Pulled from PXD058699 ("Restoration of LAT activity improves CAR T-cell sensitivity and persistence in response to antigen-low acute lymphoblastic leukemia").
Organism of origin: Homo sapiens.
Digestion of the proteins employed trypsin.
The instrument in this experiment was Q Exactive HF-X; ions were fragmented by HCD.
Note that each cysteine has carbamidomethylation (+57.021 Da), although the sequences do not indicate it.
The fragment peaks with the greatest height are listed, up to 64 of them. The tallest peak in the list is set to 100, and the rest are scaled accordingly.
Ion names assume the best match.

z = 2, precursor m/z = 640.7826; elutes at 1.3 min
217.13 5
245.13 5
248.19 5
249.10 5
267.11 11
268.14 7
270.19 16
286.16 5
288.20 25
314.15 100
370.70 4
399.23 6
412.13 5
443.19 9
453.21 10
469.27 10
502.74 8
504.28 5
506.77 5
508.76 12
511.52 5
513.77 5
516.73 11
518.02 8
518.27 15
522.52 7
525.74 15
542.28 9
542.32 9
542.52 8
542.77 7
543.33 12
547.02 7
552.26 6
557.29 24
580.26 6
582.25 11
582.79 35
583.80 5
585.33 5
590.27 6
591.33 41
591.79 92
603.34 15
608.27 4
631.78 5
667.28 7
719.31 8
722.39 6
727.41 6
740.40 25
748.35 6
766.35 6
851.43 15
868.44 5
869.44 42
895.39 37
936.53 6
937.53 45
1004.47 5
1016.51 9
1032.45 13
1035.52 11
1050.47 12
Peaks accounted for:
y2 288.20
y5 603.34
y6 740.40
y6^2+ 370.70
y7 869.44
y8 1016.51
y8^2+ 508.76
y9^2+ 557.29
b3 412.13
y2-18 270.19
y3-18 399.23
y5-18 585.33
y6-18 722.39
y7-18 851.43
b3-98 314.15
b4-98 443.19
b5-98 580.26
b6-98 667.28
b7-98 766.35
b8-98 895.39
b9-98 1032.45
b9-98^2+ 516.73
parent-18^2+ 631.78
PF-28 internal 217.13
PF internal 245.13
EH-18 internal 249.10
EH internal 267.11
EHSV internal 453.21
Call: S(+79.97)PFEHSVEHK(+4.03) [very strong, 99%]
PTMs: phosphorylation on S1 and a SILAC label on K10
Chemical formula: C53H74[2H]4N15O20P
Theoretical neutral mass: 1279.5536 Da
Error: -2.3 ppm
Intensity explained: 49%
Organism: Homo sapiens
Order not fixed by the main ion series: S6-E8, H9-K10